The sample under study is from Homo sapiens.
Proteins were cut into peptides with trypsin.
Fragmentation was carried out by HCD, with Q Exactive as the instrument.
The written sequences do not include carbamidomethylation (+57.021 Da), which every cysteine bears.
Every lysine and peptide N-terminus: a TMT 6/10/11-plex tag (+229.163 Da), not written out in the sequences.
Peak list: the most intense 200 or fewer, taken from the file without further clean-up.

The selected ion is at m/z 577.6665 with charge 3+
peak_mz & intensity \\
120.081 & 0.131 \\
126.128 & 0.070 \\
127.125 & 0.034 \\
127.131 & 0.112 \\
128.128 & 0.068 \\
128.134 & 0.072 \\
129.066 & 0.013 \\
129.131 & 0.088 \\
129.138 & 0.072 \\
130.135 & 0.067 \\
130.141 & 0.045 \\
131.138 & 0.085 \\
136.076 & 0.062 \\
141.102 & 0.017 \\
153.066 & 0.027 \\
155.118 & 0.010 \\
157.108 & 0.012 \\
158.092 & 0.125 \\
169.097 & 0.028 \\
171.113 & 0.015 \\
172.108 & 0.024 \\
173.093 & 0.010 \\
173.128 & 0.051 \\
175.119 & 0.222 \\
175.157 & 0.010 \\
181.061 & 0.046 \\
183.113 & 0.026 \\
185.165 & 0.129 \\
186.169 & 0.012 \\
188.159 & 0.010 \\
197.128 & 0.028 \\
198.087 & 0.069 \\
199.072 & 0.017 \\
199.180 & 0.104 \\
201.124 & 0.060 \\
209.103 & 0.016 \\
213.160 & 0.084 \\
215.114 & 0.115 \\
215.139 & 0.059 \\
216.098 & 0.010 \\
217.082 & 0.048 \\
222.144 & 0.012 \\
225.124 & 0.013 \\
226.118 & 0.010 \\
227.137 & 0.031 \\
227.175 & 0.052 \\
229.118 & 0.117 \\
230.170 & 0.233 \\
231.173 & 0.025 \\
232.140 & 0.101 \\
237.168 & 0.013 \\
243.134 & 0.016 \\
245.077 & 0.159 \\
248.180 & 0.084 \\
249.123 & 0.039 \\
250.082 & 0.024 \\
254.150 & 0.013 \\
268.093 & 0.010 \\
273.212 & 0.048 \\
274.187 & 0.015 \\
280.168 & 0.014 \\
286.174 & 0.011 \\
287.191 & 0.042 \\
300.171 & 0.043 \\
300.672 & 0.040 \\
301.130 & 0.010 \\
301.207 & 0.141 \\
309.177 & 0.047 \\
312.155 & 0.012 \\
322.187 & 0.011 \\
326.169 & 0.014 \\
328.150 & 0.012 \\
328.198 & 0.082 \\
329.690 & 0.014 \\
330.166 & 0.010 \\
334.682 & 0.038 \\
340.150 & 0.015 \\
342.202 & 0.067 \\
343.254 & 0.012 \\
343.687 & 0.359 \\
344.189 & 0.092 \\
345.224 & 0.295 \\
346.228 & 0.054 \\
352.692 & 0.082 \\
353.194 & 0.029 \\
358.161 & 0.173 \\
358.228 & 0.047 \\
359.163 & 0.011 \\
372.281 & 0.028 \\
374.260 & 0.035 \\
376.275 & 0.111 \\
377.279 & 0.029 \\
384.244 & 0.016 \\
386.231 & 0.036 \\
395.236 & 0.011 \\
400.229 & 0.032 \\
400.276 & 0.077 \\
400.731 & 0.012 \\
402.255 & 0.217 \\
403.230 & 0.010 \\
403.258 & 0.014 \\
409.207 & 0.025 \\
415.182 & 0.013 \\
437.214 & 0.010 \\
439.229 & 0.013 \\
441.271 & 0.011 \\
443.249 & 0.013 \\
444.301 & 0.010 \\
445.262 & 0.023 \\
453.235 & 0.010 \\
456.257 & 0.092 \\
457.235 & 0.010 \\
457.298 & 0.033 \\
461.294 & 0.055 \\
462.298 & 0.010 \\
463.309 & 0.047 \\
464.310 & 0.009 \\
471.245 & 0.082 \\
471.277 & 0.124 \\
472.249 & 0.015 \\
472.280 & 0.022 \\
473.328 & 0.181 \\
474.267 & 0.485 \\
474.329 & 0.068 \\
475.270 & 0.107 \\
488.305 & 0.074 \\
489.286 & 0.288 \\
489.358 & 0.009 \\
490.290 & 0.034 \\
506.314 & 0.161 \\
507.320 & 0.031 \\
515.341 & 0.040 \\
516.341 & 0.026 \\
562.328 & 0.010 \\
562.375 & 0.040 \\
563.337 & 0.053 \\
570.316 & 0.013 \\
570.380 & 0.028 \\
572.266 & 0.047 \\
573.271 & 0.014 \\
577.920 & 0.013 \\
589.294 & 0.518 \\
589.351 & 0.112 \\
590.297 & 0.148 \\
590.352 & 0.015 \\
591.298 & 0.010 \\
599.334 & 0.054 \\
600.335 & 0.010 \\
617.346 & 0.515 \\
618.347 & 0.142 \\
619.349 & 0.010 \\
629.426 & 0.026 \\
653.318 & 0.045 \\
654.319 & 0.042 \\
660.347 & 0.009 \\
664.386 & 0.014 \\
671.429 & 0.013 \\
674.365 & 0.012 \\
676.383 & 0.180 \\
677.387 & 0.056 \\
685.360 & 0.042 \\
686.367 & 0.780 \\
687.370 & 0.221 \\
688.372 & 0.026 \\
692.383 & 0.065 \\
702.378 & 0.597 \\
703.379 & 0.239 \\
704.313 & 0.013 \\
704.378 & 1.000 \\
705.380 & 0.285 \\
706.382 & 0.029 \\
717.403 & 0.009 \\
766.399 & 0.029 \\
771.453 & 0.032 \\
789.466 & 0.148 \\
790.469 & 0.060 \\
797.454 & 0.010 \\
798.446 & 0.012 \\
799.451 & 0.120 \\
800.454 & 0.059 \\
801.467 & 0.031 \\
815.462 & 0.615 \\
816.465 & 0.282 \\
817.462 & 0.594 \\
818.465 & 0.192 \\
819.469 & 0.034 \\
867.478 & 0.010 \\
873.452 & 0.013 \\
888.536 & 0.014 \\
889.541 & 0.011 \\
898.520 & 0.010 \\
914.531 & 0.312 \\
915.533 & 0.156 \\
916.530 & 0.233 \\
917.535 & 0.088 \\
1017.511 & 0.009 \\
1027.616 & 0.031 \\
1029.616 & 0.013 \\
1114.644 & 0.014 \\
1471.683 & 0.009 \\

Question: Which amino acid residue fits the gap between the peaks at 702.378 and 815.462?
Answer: Peak-to-peak difference 113.084; matches leucine or isoleucine (L/I), residue mass 113.084.

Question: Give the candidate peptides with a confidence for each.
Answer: ATSQSLVILDELGR, 0.99

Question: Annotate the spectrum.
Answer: 175.119 y1, 232.140 y2, 345.224 y3, 474.267 y4, 589.294 y5, 702.378 y6, 815.462 y7, 914.531 y8, 1027.616 y9, 1114.644 y10, 301.207 b1, 402.255 b2, 489.286 b3, 617.346 b4, 704.378 b5, 817.462 b6, 916.530 b7, 1029.616 b8, 157.108 y1-H2O, 158.092 y1-NH3, 215.114 y2-NH3, 328.198 y3-NH3, 456.257 y4-H2O, 572.266 y5-NH3, 797.454 y7-H2O, 384.244 b2-H2O, 471.277 b3-H2O, 599.334 b4-H2O, 686.367 b5-H2O, 799.451 b6-H2O, 898.520 b7-H2O, 273.212 a1, 374.260 a2, 461.294 a3, 589.351 a4, 676.383 a5, 789.466 a6, 888.536 a7, 171.113 LG internal, 173.128 SL-CO internal, 183.113 SL-H2O internal, 185.165 LV-CO internal, 198.087 SQ-H2O internal, 199.180 IL-CO internal, 201.124 SL internal, 213.160 LV internal, 215.139 EL-CO internal, 216.098 SQ internal, 217.082 DE-CO internal, 225.124 EL-H2O internal, 227.175 IL internal, 229.118 LD internal, 243.134 EL internal, 245.077 DE internal, 340.150 LDE-H2O internal, 342.202 ILD internal, 358.161 LDE internal, 415.182 DELG internal, 441.271 VILD internal, 471.245 ILDE internal, 230.170 intact tag, 126.128 reporter ion, 127.125 reporter ion, 127.131 reporter ion, 128.128 reporter ion, 128.134 reporter ion, 129.131 reporter ion, 129.138 reporter ion, 130.135 reporter ion, 130.141 reporter ion, 131.138 reporter ion, 186.169 LV-CO internal iso1, 231.173 intact tag iso1, 346.228 y3 iso1, 359.163 LDE internal iso1, 403.258 b2 iso1, 462.298 a3 iso1, 472.249 ILDE internal iso1, 472.280 b3-H2O iso1, 475.270 y4 iso1, 490.290 b3 iso1, 573.271 y5-NH3 iso1, 590.297 y5 iso1, 590.352 a4 iso1, 591.298 y5 iso2, 600.335 b4-H2O iso1, 618.347 b4 iso1, 619.349 b4 iso2, 677.387 a5 iso1, 687.370 b5-H2O iso1, 688.372 b5-H2O iso2, 703.379 y6 iso1, 705.380 b5 iso1, 706.382 b5 iso2, 790.469 a6 iso1, 800.454 b6-H2O iso1, 816.465 y7 iso1, 818.465 b6 iso1, 819.469 b6 iso2, 889.541 a7 iso1, 915.533 y8 iso1, 917.535 b7 iso1

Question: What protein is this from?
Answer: DNA mismatch repair protein Msh3 (MSH3, P20585), residues 966 to 979.

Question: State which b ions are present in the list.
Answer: b1, b2, b3, b4, b5, b6, b7 and b8.

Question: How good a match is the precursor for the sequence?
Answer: Theory gives m/z 577.6665; the error is then 0.0 ppm.